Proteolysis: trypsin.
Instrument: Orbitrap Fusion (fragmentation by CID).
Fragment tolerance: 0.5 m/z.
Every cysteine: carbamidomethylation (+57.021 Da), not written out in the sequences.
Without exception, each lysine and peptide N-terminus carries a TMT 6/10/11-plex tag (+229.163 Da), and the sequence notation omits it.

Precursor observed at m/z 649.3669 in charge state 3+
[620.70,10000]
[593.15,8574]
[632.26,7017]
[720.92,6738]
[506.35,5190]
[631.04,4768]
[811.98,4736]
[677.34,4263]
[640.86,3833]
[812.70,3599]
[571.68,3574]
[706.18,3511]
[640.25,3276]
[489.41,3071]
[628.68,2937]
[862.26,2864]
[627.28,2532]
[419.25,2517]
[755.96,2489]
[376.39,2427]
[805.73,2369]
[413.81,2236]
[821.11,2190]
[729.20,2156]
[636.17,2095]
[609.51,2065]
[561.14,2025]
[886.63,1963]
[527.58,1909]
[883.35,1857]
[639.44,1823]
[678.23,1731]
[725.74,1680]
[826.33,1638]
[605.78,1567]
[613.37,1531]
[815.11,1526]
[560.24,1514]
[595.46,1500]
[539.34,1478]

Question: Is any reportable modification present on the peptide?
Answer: No modification to report.

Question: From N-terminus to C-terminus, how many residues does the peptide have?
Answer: Length: 16 residues.

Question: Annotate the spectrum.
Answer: 419.25 is y3 | 506.35 is y4 | 561.14 is y10 2+ | 571.68 is b9 2+ | 593.15 is y5 | 620.70 is b10 2+ | 640.25 is b4 | 677.34 is b11 2+ | 706.18 is y6 | 720.92 is b12 2+ | 811.98 is b14-H2O 2+ | 821.11 is b14 2+ | 826.33 is b6 | 862.26 is y8 | 886.63 is b15 2+

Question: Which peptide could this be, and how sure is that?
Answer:
1. AILIDAEEGVLSSIMR - 99%

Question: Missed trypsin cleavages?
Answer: None present.